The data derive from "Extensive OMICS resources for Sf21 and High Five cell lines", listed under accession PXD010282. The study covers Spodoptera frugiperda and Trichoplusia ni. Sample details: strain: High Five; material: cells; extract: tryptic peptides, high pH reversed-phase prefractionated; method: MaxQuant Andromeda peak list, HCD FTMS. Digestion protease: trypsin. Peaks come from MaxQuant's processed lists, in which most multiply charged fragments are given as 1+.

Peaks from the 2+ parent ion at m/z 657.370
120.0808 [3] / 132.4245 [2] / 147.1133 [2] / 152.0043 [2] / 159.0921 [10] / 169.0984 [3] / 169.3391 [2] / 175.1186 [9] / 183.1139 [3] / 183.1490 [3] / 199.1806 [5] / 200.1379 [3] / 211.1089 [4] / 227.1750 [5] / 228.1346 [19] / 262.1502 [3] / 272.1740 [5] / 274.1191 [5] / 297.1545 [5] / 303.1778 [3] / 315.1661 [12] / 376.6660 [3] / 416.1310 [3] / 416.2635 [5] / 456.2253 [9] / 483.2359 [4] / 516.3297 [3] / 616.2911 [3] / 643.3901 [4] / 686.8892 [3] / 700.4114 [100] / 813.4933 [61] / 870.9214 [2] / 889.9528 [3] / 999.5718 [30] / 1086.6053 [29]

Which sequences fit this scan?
{"LNSWLGQVLQR": "99%"}

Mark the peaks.
y1	175.12
y2	303.18
y3	416.26
y5	643.39
y6	700.41
y7	813.49
y8	999.57
y9	1086.61
b2	228.13
b3	315.17
b2-NH3	211.11
b3-H2O	297.15
b4-H2O	483.24
a2	200.14
int(SW)	274.12
imm. W	159.09

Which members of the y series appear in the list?
y1, y2, y3, y5, y6, y7, y8 and y9.